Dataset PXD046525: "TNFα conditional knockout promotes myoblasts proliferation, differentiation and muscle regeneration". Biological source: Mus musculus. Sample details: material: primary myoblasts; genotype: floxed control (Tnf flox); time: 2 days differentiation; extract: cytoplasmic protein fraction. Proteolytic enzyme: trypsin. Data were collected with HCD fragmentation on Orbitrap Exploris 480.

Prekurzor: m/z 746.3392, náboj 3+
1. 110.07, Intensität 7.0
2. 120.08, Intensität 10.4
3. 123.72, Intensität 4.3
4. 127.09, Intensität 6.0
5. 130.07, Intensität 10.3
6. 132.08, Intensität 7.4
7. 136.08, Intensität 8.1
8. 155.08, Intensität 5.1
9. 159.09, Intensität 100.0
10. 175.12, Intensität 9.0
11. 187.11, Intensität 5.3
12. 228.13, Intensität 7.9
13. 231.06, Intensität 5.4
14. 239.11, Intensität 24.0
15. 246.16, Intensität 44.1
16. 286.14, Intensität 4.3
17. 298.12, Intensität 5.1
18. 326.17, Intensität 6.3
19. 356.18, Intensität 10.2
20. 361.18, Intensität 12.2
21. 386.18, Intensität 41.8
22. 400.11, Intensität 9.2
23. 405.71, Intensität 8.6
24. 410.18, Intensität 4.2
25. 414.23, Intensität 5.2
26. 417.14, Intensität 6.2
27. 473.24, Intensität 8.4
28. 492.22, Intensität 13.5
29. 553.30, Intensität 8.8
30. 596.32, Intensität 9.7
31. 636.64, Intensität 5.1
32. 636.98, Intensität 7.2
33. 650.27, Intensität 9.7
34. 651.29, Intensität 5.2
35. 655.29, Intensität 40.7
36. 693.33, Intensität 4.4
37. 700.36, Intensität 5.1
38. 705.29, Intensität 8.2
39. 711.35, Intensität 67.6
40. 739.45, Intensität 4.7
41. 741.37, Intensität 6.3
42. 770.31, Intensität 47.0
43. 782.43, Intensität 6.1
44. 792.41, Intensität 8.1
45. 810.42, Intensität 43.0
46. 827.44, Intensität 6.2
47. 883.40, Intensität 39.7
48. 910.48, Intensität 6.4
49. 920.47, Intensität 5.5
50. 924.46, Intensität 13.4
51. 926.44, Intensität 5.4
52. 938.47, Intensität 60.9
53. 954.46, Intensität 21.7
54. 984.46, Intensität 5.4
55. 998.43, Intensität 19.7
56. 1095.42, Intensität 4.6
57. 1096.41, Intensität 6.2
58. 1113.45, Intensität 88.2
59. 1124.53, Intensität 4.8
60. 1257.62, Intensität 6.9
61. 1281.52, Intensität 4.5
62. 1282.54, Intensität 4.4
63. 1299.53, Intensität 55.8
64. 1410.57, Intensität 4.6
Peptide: THFPLDVQWN[+0.9840]DLDYMDAR
P(correct): 0.99
Modified residues: deamidation on N10; Molecular formula: C100H141N25O32S; Calculated mass: 2235.9895 Da; Explained intensity: 83%; From protein: Lysosomal alpha-glucosidase (Gaa, P70699); Residues: 394-411; Observed mass: 2235.996 Da
Matched peaks: 110.07 H immonium, 120.08 F immonium, 136.08 Y immonium, 159.09 W immonium, 175.12 y(1), 228.13 int(VQ), 231.06 int(N[+0.9840]D), 239.11 b(2), 246.16 y(2), 326.17 int(PLD), 356.18 b(6)^2, 361.18 y(3), 386.18 b(3), 405.71 b(7)^2, 417.14 int(WN[+0.9840]D), 473.24 int(FPLD), 492.22 y(4), 553.30 int(PLDVQ), 596.32 b(5), 650.27 y(10)^2, 655.29 y(5), 693.33 b(6)-H2O, 705.29 y(11)-H2O^2, 711.35 b(6), 770.31 y(6), 782.43 a(7), 792.41 b(7)-H2O, 810.42 b(7), 883.40 y(7), 910.48 a(8), 920.47 b(8)-H2O, 938.47 b(8), 998.43 y(8), 1113.45 y(9), 1281.52 y(10)-H2O, 1299.53 y(10), 1410.57 y(11)-NH3